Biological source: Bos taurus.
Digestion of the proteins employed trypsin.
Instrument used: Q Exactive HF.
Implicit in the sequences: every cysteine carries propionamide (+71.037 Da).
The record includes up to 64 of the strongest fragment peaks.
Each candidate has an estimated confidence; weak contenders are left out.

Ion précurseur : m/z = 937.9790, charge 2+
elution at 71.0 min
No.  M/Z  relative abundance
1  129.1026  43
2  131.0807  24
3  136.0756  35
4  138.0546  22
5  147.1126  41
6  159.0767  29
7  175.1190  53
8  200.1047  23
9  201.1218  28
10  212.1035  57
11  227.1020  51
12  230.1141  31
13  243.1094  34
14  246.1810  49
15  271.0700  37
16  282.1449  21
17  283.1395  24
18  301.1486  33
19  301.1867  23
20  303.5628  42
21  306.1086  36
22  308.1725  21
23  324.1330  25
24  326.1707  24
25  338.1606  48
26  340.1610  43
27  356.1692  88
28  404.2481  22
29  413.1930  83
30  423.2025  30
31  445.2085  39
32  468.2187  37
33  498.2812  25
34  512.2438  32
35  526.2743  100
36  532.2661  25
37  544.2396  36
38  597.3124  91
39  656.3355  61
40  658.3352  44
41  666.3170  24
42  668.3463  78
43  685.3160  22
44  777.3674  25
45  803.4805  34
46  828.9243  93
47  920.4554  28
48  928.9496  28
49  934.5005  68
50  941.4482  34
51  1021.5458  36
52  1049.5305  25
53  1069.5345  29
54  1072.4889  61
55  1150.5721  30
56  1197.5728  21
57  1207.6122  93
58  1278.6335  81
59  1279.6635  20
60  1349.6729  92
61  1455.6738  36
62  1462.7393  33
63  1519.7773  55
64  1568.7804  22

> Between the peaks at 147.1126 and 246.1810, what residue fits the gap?
Gap: 99.0684 | Match: valine (V) | Residue mass: 99.0684

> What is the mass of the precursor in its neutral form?
1873.943 Da [(m/z − 1.00728) × 2].

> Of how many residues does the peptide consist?
Peptide length = 18 residues.

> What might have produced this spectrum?
AFHGLAAGTDMPFAEIVK 99%

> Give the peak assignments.
526.2743 -> b5, 828.9243 -> y16^2, 1207.6122 -> y11, 1349.6729 -> y13, 597.3124 -> b6, 356.1692 -> b3, 413.1930 -> b4, 1278.6335 -> y12, 668.3463 -> b7, 934.5005 -> y8, 1072.4889 -> b11, 212.1035 -> internal AGT-H2O, 1519.7773 -> y15, 246.1810 -> y2, 338.1606 -> b3-H2O, 129.1026 -> y1-H2O, 147.1126 -> y1, 445.2085 -> internal PFAE, 941.4482 -> b10, 1462.7393 -> y14, 301.1486 -> internal AAGT, 230.1141 -> internal AGT, 1150.5721 -> y10, 159.0767 -> internal GT, 498.2812 -> a5, 1049.5305 -> y9, 131.0807 -> internal GT-CO, 685.3160 -> b14-H2O^2, 308.1725 -> internal HGL

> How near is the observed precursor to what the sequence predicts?
Using the theoretical m/z of 937.9771, one obtains an error of +2.0 ppm.